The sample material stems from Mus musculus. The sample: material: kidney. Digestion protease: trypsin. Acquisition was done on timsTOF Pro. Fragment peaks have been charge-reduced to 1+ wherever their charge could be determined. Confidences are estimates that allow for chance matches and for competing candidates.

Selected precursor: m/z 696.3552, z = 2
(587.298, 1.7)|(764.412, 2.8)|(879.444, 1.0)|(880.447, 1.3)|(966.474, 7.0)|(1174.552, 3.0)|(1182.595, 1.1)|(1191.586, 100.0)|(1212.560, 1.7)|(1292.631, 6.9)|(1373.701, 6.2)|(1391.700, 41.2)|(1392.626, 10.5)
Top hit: VTPQSDGSSSK(lac)VK - 35%
Measured neutral mass: 1390.696 Da
Peak annotations: 587.298 y11-H2O²⁺ | 764.412 y7 | 879.444 y8 | 966.474 y9 | 1174.552 y11-NH3 | 1191.586 y11 | 1292.631 y12 | 1391.700 precursor